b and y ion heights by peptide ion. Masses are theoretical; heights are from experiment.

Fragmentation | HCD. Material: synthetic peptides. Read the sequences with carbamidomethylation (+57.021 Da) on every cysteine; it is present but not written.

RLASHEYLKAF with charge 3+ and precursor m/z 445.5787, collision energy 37
166.086	64	y1
183.113	1	y3++
237.123	11	y2
270.192	3	b2
283.164	44	b5++
341.230	11	b3
347.685	100	b6++
365.218	13	y3
428.262	61	b4
429.217	39	b7++
478.302	4	y4
485.759	5	b8++
549.806	2	b9++
565.320	33	b5
585.325	5	b10++
694.363	32	b6
857.426	12	b7
970.510	6	b8

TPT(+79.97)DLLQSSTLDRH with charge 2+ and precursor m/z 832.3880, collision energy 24
156.077	17	y1
199.108	15	b2
312.178	30	y2
380.122	10	b3
427.205	14	y3
495.149	33	b4
540.289	9	y4
608.233	29	b5
641.337	13	y5
642.831	26	y11++
721.317	26	b6
728.369	25	y6
733.338	100	y12++
781.864	21	y13++
815.401	75	y7
849.375	22	b7
943.459	66	y8
1056.543	61	y9
1169.627	25	y10
1284.654	23	y11
1508.699	14	b13

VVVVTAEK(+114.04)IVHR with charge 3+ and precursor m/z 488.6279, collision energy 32
175.119	34	y1
199.144	100	b2
298.213	13	b3
312.178	38	y2
383.738	6	y5++
411.246	32	y3
448.259	12	y6++
483.778	29	y7++
524.330	31	y4
534.301	95	y8++
583.836	59	y9++
633.370	60	y10++
682.904	11	y11++
766.468	32	y5
895.511	32	y6
966.548	39	y7
1067.596	70	y8
1166.664	8	y9

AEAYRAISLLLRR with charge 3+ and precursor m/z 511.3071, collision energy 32
175.119	100	y1
201.087	86	b2
222.656	7	y3++
272.124	12	b3
279.198	10	y4++
331.220	10	y2
331.666	5	b6++
335.740	9	y5++
379.256	10	y6++
444.304	30	y3
471.316	21	y8++
557.388	21	y4
591.289	8	b5
662.326	18	b6
666.417	26	y11++
670.472	5	y5
679.401	18	b12++
730.938	5	y12++
862.442	17	b8
975.526	12	b9
1088.610	5	b10

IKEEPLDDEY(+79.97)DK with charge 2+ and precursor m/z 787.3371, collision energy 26
147.113	8	y1
242.186	37	b2
262.140	6	y2
371.229	18	b3
500.271	46	b4
505.169	11	y3
537.705	6	y8++
634.212	16	y4
710.408	7	b6
730.795	63	y11++
749.239	24	y5
825.435	16	b7
864.266	13	y6
940.462	11	b8
977.350	3	y7
1069.505	7	b9
1074.403	100	y8
1203.445	14	y9
1312.534	2	b10
1332.488	46	y10
1427.561	12	b11

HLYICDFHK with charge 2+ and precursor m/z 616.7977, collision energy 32
147.113	7	y1
251.150	100	b2
284.172	29	y2
414.214	17	b3
431.240	20	y3
527.298	7	b4
543.745	5	b8++
546.267	5	y4
687.328	2	b5
706.298	15	y5
802.355	17	b6
819.382	17	y6
949.424	16	b7
982.445	66	y7
1086.483	2	b8
1095.529	23	y8

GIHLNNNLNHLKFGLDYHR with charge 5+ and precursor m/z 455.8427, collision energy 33
156.593	14	y2++
171.113	8	b2
175.119	62	y1
238.124	57	y3++
295.638	13	y4++
308.172	65	b3
312.178	56	y2
352.180	11	y5++
380.690	18	y6++
421.256	23	b4
429.232	28	y10+++
454.225	19	y7++
467.246	13	y11+++
475.241	89	y3
504.941	5	y12+++
518.272	26	y8++
535.299	25	b5
542.955	1	y13+++
564.289	2	b10++
574.814	12	y9++
590.268	100	y4
643.344	14	y10++
649.342	16	b6
700.365	6	y11++
703.352	19	y5
760.374	61	y6
763.385	7	b7
907.442	41	y7
1035.537	12	y8
1148.621	5	y9

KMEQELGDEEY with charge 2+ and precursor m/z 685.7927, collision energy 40
182.081	100	y1
260.143	7	b2
311.124	1	y2
389.185	8	b3
517.244	6	b4
646.286	19	b5
759.371	9	b6
816.392	4	b7
931.419	18	b8
1060.462	3	b9
1189.504	2	b10

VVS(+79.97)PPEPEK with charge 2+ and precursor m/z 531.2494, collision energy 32
147.113	34	y1
199.144	28	b2
276.155	5	y2
348.682	15	y6++
366.142	18	b3
373.208	52	y3
502.251	9	y4
599.304	70	y5
696.356	100	y6
863.355	31	y7

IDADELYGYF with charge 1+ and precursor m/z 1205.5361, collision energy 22
329.150	3	y2
386.171	2	y3
415.182	7	b4
544.225	48	b5
549.234	17	y4
657.309	53	b6
662.318	16	y5
791.361	5	y6
820.372	67	b7
877.394	57	b8
906.388	2	y7
977.425	3	y8
1040.457	100	b9

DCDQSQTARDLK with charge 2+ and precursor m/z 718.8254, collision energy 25
147.113	19	y1
260.197	91	y2
276.065	13	b2
375.224	6	y3
391.092	9	b3
519.150	8	b4
523.783	44	y9++
531.325	5	y4
581.297	16	y10++
589.231	14	b10++
602.362	6	y5
606.182	4	b5
645.773	4	b11++
661.312	100	y11++
703.410	12	y6
831.468	7	y7
918.500	19	y8
1046.559	7	y9
1062.427	9	b9
1177.454	94	b10
1290.538	26	b11

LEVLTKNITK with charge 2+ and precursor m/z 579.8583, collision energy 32
147.113	17	y1
243.134	100	b2
248.160	16	y2
342.202	28	b3
352.719	3	y6++
361.245	4	y3
409.261	11	y7++
455.286	3	b4
458.795	30	y8++
475.287	18	y4
523.316	13	y9++
556.334	8	b5
603.382	16	y5
704.430	54	y6
798.472	6	b7
817.514	49	y7
911.556	3	b8
916.583	39	y8
1045.625	8	y9

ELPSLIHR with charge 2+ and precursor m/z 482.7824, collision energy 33
175.119	26	y1
243.134	7	b2
269.677	2	y4++
312.178	17	y2
313.193	3	y5++
361.719	89	y6++
425.262	20	y3
538.346	28	y4
625.378	63	y5
722.431	100	y6

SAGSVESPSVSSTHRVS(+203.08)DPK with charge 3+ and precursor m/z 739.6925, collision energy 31
147.113	4	y1
159.076	25	b2
216.098	14	b3
244.166	100	y2
303.130	18	b4
402.198	3	b5
800.402	29	y13++
843.918	34	y14++
908.440	45	y15++
957.974	14	y16++
1001.490	3	y17++
1030.000	16	y18++